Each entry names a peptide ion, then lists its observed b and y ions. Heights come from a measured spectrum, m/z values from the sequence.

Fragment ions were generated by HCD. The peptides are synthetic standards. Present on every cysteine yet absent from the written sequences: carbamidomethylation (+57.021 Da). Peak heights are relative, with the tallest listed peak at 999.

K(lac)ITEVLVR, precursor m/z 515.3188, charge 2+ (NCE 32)
175.1190, 174 [y1+] / 274.1874, 46 [y2+]
314.2074, 137 [b2+] / 358.7187, 7 [y6++]
387.2714, 72 [y3+] / 415.2551, 51 [b3+]
415.2607, 51 [y7++] / 486.3398, 109 [y4+]
544.2977, 10 [b4+] / 615.3824, 102 [y5+]
643.3661, 21 [b5+] / 716.4301, 999 [y6+]
756.4502, 1 [b6+] / 829.5142, 172 [y7+]

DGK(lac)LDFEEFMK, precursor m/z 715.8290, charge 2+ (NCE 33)
147.1128, 361 [y1+] / 173.0557, 71 [b2+]
278.1533, 145 [y2+] / 373.1718, 999 [b3+]
425.2217, 218 [y3+] / 554.2643, 155 [y4+]
683.3069, 112 [y5+] / 830.3753, 177 [y6+]
945.4022, 519 [y7+] / 1058.4863, 529 [y8+]

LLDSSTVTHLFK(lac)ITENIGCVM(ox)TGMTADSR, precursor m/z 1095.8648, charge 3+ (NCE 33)
175.1190, 125 [y1+] / 227.1754, 180 [b2+]
262.1510, 999 [y2+] / 342.2024, 110 [b3+]
377.1779, 142 [y3+] / 429.2344, 60 [b4+]
448.2150, 118 [y4+] / 516.2664, 14 [b5+]
534.2902, 15 [b10++] / 549.2627, 242 [y5+]
680.3032, 76 [y6+] / 707.8824, 128 [b12++]
737.3246, 373 [y7+] / 814.9484, 64 [b14++]
817.4302, 19 [b8+] / 838.3723, 434 [y8+]
936.4911, 88 [b16++] / 954.4891, 149 [b9+]
985.4077, 332 [y9+] / 993.0331, 38 [b17++]
1067.5731, 237 [b10+] / 1084.4762, 153 [y10+]
1214.6416, 388 [b11+] / 1301.5283, 121 [y12+]
1414.7577, 367 [b12+] / 1527.8417, 257 [b13+]
1628.8894, 34 [b14+] / 1757.9320, 19 [b15+]
1871.9750, 59 [b16+] / 1985.0590, 19 [b17+]

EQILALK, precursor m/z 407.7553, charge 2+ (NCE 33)
147.1128, 999 [y1+] / 258.1085, 62 [b2+]
260.1969, 368 [y2+] / 331.2340, 435 [y3+]
343.2340, 9 [y6++] / 371.1925, 17 [b3+]
444.3181, 303 [y4+] / 557.4021, 224 [y5+]
685.4607, 12 [y6+]

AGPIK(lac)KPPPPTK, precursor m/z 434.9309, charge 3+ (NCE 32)
129.0659, 417 [b2+] / 147.1128, 447 [y1+]
221.6366, 51 [y4++] / 226.1186, 150 [b3+]
248.1605, 33 [y2+] / 270.1630, 311 [y5++]
339.2027, 38 [b4+] / 345.2133, 120 [y3+]
382.7369, 123 [y7++] / 431.2633, 26 [b8++]
442.2660, 626 [y4+] / 482.7949, 193 [y8++]
539.3370, 999 [y9++] / 587.8633, 561 [y10++]
616.3741, 162 [y11++] / 636.3715, 515 [y6+]
764.4665, 102 [y7+] / 964.5826, 100 [y8+]